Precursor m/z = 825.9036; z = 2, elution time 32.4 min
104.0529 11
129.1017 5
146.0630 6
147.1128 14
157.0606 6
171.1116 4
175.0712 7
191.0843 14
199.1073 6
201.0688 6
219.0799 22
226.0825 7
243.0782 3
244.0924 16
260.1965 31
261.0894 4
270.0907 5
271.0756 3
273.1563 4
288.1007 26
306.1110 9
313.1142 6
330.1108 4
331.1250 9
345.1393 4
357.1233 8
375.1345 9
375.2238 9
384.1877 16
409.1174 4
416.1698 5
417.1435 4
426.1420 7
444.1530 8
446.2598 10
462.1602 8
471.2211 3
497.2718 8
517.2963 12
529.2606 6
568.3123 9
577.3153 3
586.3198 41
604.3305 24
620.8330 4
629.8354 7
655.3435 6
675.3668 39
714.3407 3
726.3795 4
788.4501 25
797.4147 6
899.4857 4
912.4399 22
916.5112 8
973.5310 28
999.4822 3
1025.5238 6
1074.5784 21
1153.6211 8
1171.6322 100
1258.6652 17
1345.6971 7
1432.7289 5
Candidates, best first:
1. MSSSSPTGQIASAADIK - 99%
Elemental formula: C67H115N19O27S; Monoisotopic mass: 1649.7931 Da; Mass error: -0.2 ppm; Share of listed intensity explained: 78%; Precursor neutral mass: 1649.793 Da
Ions assigned: 147.11 [y1], 260.20 [y2], 375.22 [y3], 446.26 [y4], 517.30 [y5], 604.33 [y6], 675.37 [y7], 788.45 [y8], 916.51 [y9], 973.53 [y10], 1074.58 [y11], 1171.63 [y12], 586.32 [y12(2+)], 1258.67 [y13], 629.84 [y13(2+)], 1345.70 [y14], 1432.73 [y15], 219.08 [b2], 306.11 [b3], 129.10 [y1-H2O], 899.49 [y9-NH3], 1153.62 [y12-H2O], 577.32 [y12-H2O(2+)], 620.83 [y13-H2O(2+)], 201.07 [b2-H2O], 288.10 [b3-H2O], 375.13 [b4-H2O], 462.16 [b5-H2O], 191.08 [a2], 157.06 [int. SS-H2O], 171.11 [int. PT-CO], 175.07 [int. SS], 199.11 [int. PT], 345.14 [int. SAAD], 384.19 [int. PTGQ], 497.27 [int. PTGQI], 568.31 [int. PTGQIA], 104.05 [Imm-M]

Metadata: Sample details: run type: standard. Note that fragmentation was by HCD. Source: synthetic peptides.